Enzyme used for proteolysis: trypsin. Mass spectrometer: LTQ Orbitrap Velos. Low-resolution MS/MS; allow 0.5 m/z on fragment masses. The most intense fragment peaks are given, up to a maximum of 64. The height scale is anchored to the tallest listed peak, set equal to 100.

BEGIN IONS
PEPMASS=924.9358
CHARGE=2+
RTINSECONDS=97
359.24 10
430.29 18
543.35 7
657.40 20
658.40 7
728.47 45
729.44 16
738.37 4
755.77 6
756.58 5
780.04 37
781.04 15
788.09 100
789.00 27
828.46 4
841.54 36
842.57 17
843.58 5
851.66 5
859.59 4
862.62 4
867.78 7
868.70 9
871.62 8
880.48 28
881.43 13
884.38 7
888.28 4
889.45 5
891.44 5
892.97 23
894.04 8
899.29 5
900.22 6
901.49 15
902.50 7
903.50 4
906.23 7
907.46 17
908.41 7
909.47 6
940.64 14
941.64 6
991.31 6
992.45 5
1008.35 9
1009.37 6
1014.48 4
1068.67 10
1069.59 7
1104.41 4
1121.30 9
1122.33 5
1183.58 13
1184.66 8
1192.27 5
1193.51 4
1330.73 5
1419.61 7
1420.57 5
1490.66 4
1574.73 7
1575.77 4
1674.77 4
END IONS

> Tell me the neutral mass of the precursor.
By the relation M = (m/z − 1.00728) × 2, M is 1847.857 Da.

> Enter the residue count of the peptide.
It contains 16 residues.

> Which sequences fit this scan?
NC[+57.0215]PM[+15.9949]M[+15.9949]DQVIANIAALR 99%

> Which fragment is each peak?
y3+ = 359.24, y4+ = 430.29, y5+ = 543.35, y6+ = 657.40, y7+ = 728.47, y8+ = 841.54, y9+ = 940.64, y10+ = 1068.67, y11+ = 1183.58, y12+ = 1330.73, y14+ = 1574.73, y14++ = 788.09, b8+ = 1008.35, b9+ = 1121.30, b12+ = 1419.61, b13+ = 1490.66, b15+ = 1674.77, b8-NH3+ = 991.31, b9-NH3+ = 1104.41, y6+ M+1 = 658.40, y7+ M+1 = 729.44, y8+ M+1 = 842.57, y9+ M+1 = 941.64, b8+ M+1 = 1009.37, y10+ M+1 = 1069.59, b9+ M+1 = 1122.33, y11+ M+1 = 1184.66, b12+ M+1 = 1420.57, y14+ M+1 = 1575.77

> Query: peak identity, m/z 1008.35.
The peak at m/z 1008.35 comes from b8+, that is, the first 8 residues (NCPMMDQV), charge 1+.